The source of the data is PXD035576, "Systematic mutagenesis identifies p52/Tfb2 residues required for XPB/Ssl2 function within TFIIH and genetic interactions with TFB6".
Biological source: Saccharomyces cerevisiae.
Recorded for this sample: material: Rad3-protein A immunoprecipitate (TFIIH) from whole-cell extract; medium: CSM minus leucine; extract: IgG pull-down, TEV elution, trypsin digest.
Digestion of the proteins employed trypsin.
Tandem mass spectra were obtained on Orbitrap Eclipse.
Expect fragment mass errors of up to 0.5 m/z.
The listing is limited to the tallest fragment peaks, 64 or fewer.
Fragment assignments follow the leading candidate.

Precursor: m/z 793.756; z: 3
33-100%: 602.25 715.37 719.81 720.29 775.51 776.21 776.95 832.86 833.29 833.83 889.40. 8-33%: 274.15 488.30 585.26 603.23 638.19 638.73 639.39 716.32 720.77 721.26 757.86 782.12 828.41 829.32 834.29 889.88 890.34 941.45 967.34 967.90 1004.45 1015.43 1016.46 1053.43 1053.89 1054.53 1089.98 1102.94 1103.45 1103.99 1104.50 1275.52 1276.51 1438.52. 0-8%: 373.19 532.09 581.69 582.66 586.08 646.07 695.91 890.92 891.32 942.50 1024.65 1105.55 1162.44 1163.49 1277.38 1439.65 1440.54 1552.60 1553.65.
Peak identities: 274.15 is y2 +VR | 373.19 is y3 +V | 488.30 is y4 +D | 602.25 is y5 +N | 715.37 is y6 +L | 828.41 is y7 +L | 941.45 is y8 +L | 1104.50 is y9 +Y | 1089.98 is y18 2+ | 532.09 is b5 | 1015.43 is b9 | 1162.44 is b10 +F | 581.69 is b10 2+ | 1275.52 is b11 +L | 638.73 is b11 2+ | 1438.52 is b12 +Y | 719.81 is b12 2+ | 776.21 is b13 2+ +L | 832.86 is b14 2+ +L | 889.40 is b15 2+ +L | 1004.45 is b17 2+ +ND | 1053.43 is b18 2+ +V | 1102.94 is b19 2+ +V | 585.26 is y5-NH3 | 586.08 is y5-NH3 isotope | 603.23 is y5 isotope | 716.32 is y6 isotope | 829.32 is y7 isotope | 1016.46 is b9 isotope | 1105.55 is y9 isotope | 1163.49 is b10 isotope | 1276.51 is b11 isotope | 1439.65 is b12 isotope
Likeliest peptide: NSSNEIEQIFLYLLLNDVVR
Confidence in the match: very high
PTMs: none | Molecular formula: C107H171N27O34 | Matched intensity: 59% | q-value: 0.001 | Precursor neutral mass: 2378.246 Da | Stretches of unproven order: N1-S2, S3-E5, I6-I9